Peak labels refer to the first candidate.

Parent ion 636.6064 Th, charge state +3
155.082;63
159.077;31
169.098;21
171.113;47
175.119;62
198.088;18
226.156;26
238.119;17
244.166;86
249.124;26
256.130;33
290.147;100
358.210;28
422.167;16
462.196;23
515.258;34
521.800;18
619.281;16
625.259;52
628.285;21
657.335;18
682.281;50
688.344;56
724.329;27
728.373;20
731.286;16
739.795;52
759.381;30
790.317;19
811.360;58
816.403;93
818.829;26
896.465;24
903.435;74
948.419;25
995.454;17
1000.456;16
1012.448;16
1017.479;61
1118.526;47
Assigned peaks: {"159.077": "int(GT)", "171.113": "b2+", "175.119": "y1+", "244.166": "a3+", "290.147": "y2+", "462.196": "y4+", "625.259": "y5+", "682.281": "y12++", "724.329": "y6+", "731.286": "y13-NH3++", "739.795": "y13++", "790.317": "y14++", "811.360": "y7+", "818.829": "y15++", "948.419": "y8+"}
Potential peptides:
- LGTGTDGENDHSVYGDDR (near certain, 99%)
Modified residues: none; Calculated monoisotopic mass: 1906.7929 Da; Taxon: Bombyx mori; Measured neutral mass: 1906.797 Da; Residues the ladder does not order: L1-G2, G7-D10, G15-D16
Apparently also in the isolation window: GPTNSGAGSWNPK [z=2] - b2+ 155.082, b3+ 256.130, y3+ 358.210, y6+ 688.344, y7+ 759.381, y8+ 816.403, y9+ 903.435, y10+ 1017.479, y11+ 1118.526

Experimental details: The sample was taken from Bombyx mori. Digest: trypsin. Setup: Orbitrap Exploris 480, HCD.